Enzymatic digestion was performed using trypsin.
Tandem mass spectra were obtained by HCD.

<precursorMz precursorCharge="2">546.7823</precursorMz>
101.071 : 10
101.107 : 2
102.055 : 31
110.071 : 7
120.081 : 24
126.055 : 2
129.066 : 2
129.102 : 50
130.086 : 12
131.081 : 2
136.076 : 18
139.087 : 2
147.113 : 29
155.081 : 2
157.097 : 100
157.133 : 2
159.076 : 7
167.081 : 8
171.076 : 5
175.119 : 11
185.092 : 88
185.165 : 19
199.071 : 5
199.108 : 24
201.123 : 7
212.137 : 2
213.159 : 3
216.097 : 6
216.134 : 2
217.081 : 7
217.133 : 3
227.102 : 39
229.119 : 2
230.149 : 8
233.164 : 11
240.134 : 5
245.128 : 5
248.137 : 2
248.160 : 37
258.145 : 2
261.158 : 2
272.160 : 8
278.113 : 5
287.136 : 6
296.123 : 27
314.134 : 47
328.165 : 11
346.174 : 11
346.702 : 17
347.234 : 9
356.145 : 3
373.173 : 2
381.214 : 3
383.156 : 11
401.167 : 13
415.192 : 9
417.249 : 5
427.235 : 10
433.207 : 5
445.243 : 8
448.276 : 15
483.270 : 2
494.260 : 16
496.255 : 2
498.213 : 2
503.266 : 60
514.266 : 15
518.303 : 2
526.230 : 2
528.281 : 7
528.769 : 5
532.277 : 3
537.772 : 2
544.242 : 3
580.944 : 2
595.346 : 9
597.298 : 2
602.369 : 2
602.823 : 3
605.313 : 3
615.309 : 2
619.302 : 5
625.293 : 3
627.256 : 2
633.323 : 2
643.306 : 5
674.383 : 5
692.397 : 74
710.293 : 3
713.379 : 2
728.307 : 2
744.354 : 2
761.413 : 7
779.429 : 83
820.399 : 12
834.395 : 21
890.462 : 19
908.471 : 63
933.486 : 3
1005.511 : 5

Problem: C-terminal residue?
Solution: Lysine (K)

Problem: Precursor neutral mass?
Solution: Computed: 1091.550 Da. Method: (m/z − 1.00728) × 2.

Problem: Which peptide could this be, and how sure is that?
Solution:
  SPESPFTVTK (99%)

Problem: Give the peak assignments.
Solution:
ion	m/z
y1	147.113
y2	248.160
y4	448.276
y5	595.346
y6	692.397
y6^2	346.702
y7	779.429
y8	908.471
y9^2	503.266
b2	185.092
b3	314.134
b4	401.167
y1-H2O	129.102
y1-NH3	130.086
y2-H2O	230.149
y6-H2O	674.383
y7-H2O	761.413
y7-H2O^2	381.214
y8-H2O	890.462
y9-H2O^2	494.260
b2-H2O	167.081
b3-H2O	296.123
b4-H2O	383.156
a2	157.097
a4	373.173
prec-H2O^2	537.772
internal-ES-H2O	199.071
internal-PE-CO	199.108
internal-TV	201.123
internal-ES	217.081
internal-PF-CO	217.133
internal-PE	227.102
internal-PF	245.128
internal-PFT-H2O	328.165
internal-PFT	346.174
internal-SPFT	433.207
internal-PFTV	445.243
K immonium	101.107
E immonium	102.055
F immonium	120.081

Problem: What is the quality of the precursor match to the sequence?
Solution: Calculated m/z 546.7822 implies an error of +0.1 ppm.

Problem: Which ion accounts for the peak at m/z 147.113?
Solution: The signal at m/z 147.113 is annotated y1: the last residue (K), charge 1+.

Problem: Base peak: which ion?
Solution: m/z 157.097 is a2: the first 2 residues (SP), charge 1+, minus CO.